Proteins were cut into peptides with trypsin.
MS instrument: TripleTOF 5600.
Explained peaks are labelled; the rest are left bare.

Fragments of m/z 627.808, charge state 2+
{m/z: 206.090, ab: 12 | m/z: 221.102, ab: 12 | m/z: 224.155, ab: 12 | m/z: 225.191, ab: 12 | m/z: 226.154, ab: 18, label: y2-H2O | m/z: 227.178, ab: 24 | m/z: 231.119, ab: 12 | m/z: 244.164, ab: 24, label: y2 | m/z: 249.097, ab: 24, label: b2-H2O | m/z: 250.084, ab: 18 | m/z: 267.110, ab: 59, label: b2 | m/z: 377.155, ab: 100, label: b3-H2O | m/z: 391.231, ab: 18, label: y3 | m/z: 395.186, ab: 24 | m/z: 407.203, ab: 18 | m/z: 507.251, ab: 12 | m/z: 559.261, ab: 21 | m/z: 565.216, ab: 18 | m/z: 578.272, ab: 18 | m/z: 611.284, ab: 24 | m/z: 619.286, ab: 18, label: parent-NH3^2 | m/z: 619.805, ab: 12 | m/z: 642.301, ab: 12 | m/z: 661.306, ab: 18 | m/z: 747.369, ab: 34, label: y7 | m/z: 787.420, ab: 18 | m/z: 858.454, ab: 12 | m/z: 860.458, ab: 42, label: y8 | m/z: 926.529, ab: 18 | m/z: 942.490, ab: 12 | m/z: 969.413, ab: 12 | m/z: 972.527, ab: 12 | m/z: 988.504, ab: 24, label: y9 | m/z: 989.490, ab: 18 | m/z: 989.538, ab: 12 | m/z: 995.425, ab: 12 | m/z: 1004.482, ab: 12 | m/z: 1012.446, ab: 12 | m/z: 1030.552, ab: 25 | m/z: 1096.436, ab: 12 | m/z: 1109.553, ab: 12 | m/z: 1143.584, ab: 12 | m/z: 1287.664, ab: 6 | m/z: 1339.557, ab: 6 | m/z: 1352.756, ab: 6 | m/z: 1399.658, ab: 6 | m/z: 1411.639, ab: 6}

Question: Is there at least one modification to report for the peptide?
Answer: Negative.

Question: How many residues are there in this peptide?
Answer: A total of 11 residues.

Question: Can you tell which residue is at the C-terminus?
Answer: Residue: lysine (K).

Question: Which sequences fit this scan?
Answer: {"EHQISPGDFPK": "confident"}